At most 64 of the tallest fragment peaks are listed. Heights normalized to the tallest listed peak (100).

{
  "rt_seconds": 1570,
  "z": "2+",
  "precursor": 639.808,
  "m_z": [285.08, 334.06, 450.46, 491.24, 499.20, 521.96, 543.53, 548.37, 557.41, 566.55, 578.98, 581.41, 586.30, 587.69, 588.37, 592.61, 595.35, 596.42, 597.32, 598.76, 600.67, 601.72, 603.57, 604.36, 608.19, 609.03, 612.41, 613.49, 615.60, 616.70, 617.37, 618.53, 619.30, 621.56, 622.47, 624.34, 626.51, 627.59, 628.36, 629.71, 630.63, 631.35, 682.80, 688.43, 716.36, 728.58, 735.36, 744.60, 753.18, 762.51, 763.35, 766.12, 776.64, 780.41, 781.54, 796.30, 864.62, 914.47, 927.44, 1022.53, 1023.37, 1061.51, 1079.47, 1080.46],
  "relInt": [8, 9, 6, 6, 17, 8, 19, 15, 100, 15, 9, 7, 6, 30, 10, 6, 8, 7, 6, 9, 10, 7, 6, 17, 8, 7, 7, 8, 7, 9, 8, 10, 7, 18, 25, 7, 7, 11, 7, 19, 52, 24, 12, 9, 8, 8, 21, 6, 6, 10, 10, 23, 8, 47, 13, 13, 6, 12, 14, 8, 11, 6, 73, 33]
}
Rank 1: AKGGTEVHFGEF 0.99
Modifications: none
Molecular formula: C58H83N15O18
Cleavages seen: 7 of 11
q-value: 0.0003
Protein's organism: Bacillus subtilis
Precursor neutral mass: 1277.601 Da
Termini: one end was not made by the enzyme
Residues the ladder does not order: G4-E6, V7-H8, G10-E11
Peak annotations:
499.20 y4
557.41 b11++
604.36 y11++
630.63 precursor-H2O++
735.36 y6
780.41 b8
781.54 b8 13C
927.44 b9
1022.53 y9
1061.51 y10-H2O
1079.47 y10
1080.46 y10 13C

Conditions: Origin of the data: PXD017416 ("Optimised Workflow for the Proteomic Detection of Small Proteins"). The sample comes from Bacillus subtilis subsp. subtilis str. 168. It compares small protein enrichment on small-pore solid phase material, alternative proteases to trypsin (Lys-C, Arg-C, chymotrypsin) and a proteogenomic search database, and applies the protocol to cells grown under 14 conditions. Sample conditions: strain: 168 trp+; material: cells (intracellular proteins); extract: Arg-C digest; method: LTQ Orbitrap Elite, CID. The digesting enzyme was trypsin. Fragmented using CID. Fragment tolerance: 0.5 m/z.